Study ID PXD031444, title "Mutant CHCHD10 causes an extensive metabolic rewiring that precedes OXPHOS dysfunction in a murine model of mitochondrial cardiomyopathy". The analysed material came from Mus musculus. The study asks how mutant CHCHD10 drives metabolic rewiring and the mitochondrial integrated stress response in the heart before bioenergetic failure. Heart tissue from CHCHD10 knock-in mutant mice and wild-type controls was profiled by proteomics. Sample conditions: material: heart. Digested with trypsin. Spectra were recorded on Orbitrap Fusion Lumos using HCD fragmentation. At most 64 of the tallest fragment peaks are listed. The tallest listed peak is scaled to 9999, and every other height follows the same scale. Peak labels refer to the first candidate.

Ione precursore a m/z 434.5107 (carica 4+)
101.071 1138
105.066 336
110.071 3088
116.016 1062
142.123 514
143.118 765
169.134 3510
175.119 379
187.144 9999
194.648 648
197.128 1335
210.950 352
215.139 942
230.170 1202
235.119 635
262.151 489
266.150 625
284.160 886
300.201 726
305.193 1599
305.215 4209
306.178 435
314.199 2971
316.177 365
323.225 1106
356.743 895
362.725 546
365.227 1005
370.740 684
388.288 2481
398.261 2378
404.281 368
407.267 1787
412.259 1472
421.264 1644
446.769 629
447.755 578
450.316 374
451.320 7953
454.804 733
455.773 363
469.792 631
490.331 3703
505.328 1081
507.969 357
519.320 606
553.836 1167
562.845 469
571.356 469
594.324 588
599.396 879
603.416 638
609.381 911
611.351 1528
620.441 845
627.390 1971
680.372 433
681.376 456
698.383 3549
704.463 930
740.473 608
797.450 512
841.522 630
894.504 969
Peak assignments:
451.320 → y1 +K[+304.2071]
611.351 → y2 +C[+57.0215]
306.178 → y2^2+
698.383 → y3 +S
797.450 → y4 +V
894.504 → y5 +P
447.755 → y5^2+
215.139 → b2 +TL
704.463 → b4 +GK[+304.2071]
841.522 → b5 +H
421.264 → b5^2+
469.792 → b6^2+ +P
519.320 → b7^2+ +V
562.845 → b8^2+ +S
594.324 → y2-17
680.372 → y3-18
197.128 → b2-18
412.259 → b5-18^2+
553.836 → b8-18^2+
187.144 → a2
235.119 → internal-HP
266.150 → internal-PVS-18
284.160 → internal-PVS
490.331 → internal-GK[+304.2071]
603.416 → internal-LGK[+304.2071]
627.390 → internal-GK[+304.2071]H
740.473 → internal-LGK[+304.2071]H
110.071 → immonium H
305.215 → tag ion
Proposed peptides:
1) TLGK[+304.2071]HPVSC[+57.0215]K[+304.2071] (firm, 99%)
Modified residues: a TMTpro tag on K4, carbamidomethylation on C9 and a TMTpro tag on K10; Chemical formula: C64[13C]14H133N17[15N]4O20S; Calculated mass: 1734.0108 Da; Intensity explained: 61%; Cleavages seen: 7 of 9; Organism: Mus musculus; Stretches of unproven order: T1-L2, G3-K4